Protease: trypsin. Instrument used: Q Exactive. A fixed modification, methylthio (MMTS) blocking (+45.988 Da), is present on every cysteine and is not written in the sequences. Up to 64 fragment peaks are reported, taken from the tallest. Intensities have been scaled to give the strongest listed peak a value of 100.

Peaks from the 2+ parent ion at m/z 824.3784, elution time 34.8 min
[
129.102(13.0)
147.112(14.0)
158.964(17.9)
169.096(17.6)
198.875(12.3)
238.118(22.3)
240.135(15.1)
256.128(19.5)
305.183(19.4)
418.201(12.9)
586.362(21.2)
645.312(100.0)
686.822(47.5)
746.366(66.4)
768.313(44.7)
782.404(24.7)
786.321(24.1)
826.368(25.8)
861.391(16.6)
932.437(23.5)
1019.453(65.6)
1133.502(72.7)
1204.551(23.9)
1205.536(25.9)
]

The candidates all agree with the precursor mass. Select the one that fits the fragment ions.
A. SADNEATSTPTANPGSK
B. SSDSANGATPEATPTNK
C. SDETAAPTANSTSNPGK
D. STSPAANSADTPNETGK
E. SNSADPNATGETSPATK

Option D, STSPAANSADTPNETGK. Matched ions (b and y): 1 for A, 1 for B, 1 for C, 10 for D and 1 for E.

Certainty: 0.99
Assignments: y(1)-H2O 129.102, y(1) 147.112, internal PA 169.096, internal SPA-H2O 238.118, internal PAA 240.135, internal SPA 256.128, y(3) 305.183, y(6) 645.312, y(14)^2 686.822, y(7) 746.366, y(8) 861.391, y(9) 932.437, y(10) 1019.453, y(11) 1133.502, y(12) 1204.551